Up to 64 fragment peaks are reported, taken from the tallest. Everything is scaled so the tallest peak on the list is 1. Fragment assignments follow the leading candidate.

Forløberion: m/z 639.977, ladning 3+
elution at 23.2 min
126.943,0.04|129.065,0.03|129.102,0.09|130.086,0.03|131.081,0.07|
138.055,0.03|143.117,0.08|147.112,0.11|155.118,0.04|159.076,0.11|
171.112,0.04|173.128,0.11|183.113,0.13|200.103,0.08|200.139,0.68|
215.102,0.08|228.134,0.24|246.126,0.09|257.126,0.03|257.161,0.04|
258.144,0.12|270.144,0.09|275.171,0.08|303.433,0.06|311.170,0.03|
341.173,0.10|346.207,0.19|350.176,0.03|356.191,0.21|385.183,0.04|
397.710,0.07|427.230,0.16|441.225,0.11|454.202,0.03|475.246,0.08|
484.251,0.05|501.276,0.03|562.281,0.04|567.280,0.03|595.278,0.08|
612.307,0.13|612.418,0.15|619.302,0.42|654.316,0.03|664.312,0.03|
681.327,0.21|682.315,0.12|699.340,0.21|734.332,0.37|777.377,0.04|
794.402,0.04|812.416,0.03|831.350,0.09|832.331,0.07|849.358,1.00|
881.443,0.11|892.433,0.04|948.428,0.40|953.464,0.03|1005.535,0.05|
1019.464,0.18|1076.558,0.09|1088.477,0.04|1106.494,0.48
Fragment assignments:
- 147.112: y_1 +K
- 275.171: y_2 +Q
- 346.207: y_3 +A
- 475.246: y_4 +E
- 562.281: y_5 +S
- 619.302: y_6 +G
- 734.332: y_7 +D
- 849.358: y_8 +D
- 948.428: y_9 +V
- 1019.464: y_10 +A
- 1106.494: y_11 +S
- 228.134: b_2 +NI
- 356.191: b_3 +Q
- 427.230: b_4 +A
- 484.251: b_5 +G
- 612.307: b_6 +Q
- 699.340: b_7 +S
- 812.416: b_8 +I
- 129.102: y_1-H2O
- 130.086: y_1-NH3
- 257.161: y_2-H2O
- 258.144: y_2-NH3
- 831.350: y_8-H2O
- 832.331: y_8-NH3
- 1088.477: y_11-H2O
- 595.278: b_6-NH3
- 681.327: b_7-H2O
- 682.315: b_7-NH3
- 794.402: b_8-H2O
- 881.443: b_9-H2O
- 953.464: b_10-NH3
- 200.139: a_2
- 129.065: int. AG
- 131.081: int. SA-CO
- 143.117: int. AV-CO
- 159.076: int. SA
- 171.112: int. AV
- 200.103: int. QA
- 215.102: int. VD
- 257.126: int. QAG
- 385.183: int. QAGQ
Plausible peptides:
* NIQAGQSISAVDDGSEAQK (confidence 0.99)
Molecular formula: C77H128N24O33; Theoretical neutral mass: 1916.9076 Da; Explained intensity: 82%; Bonds covered: 17 of 18; Neutral mass: 1916.909 Da

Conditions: For digestion, trypsin was used. Fragmentation method: HCD.